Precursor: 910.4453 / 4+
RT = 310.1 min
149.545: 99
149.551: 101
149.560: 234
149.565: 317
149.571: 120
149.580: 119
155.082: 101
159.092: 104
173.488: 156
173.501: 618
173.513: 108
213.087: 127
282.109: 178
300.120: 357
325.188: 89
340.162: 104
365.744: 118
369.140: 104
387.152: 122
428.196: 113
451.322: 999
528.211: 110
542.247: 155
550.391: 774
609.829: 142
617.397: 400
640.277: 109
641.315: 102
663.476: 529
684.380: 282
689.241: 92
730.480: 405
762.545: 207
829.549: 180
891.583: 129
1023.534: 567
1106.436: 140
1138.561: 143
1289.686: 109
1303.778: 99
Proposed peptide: (tmtpro)-ALGALVDNC(cam)APGLC(cam)PDWEAWDPNQPVQNAR (0.60)
Precursor neutral mass: 3637.752 Da
Annotated peaks:
149.545: 99 <none>
149.551: 101 <none>
149.560: 234 <none>
149.565: 317 <none>
149.571: 120 <none>
149.580: 119 <none>
155.082: 101 <none>
159.092: 104 <immonium W>
173.488: 156 <none>
173.501: 618 <none>
173.513: 108 <none>
213.087: 127 <none>
282.109: 178 <none>
300.120: 357 <none>
325.188: 89 <internal-QPV>
340.162: 104 <internal-PNQ>
365.744: 118 <none>
369.140: 104 <none>
387.152: 122 <none>
428.196: 113 <internal-PGLC(cam)>
451.322: 999 <none>
528.211: 110 <internal-PDWE>
542.247: 155 <none>
550.391: 774 <none>
609.829: 142 <none>
617.397: 400 <b4>
640.277: 109 <internal-PGLC(cam)PD>
641.315: 102 <none>
663.476: 529 <none>
684.380: 282 <y6>
689.241: 92 <none>
730.480: 405 <b5>
762.545: 207 <none>
829.549: 180 <b6>
891.583: 129 <none>
1023.534: 567 <y9>
1106.436: 140 <none>
1138.561: 143 <y10>
1289.686: 109 <b10>
1303.778: 99 <none>

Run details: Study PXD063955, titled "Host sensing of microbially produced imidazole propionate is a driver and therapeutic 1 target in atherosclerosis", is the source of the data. The sample was obtained from Mus musculus. Protein digestion was performed with trypsin. Instrument: Orbitrap Fusion, HCD.